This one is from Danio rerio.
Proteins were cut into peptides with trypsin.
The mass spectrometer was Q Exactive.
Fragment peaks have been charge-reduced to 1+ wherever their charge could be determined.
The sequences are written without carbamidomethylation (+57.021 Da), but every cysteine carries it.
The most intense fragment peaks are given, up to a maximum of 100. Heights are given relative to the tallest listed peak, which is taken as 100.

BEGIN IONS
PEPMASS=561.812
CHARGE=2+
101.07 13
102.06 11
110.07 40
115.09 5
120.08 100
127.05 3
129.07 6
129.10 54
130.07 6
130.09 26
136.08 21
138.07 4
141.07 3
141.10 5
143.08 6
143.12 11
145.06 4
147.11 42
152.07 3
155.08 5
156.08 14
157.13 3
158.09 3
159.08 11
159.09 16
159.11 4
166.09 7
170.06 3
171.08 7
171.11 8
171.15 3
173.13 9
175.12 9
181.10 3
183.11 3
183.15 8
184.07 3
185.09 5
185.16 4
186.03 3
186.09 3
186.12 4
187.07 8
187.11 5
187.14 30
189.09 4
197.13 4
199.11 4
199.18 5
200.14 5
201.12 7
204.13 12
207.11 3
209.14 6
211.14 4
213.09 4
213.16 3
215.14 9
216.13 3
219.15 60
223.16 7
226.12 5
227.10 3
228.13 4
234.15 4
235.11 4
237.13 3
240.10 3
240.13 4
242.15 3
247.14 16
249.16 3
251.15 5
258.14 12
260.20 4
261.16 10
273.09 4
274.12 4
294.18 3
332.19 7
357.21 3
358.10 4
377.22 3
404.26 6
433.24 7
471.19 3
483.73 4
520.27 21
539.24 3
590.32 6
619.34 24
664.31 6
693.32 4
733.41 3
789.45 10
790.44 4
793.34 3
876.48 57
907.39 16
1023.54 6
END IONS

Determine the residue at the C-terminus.
Lysine (K)

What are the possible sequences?
VFSGIVSTGQK
Conf.: 99%
Not ruled out: none

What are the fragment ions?
immonium Q (101.07); immonium F (120.08); y1-H2O (129.10); y1-NH3 (130.09); y1 (147.11); a2 (219.15); b2 (247.14); y2-NH3 (258.14); y3 (332.19); internal SGIV (357.21); y4 (433.24); y5 (520.27); y6 (619.34); y8 (789.45); y9 (876.48); y10 (1023.54)

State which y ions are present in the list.
y1, y3, y4, y5, y6, y8, y9 and y10.

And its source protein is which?
Eukaryotic translation elongation factor 2,-like 2 (eef2l2, A0ACD6B6S5), residues 419 to 429.

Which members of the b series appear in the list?
b2.

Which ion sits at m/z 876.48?
The signal at m/z 876.48 is annotated y9: the last 9 residues (SGIVSTGQK), charge 1+.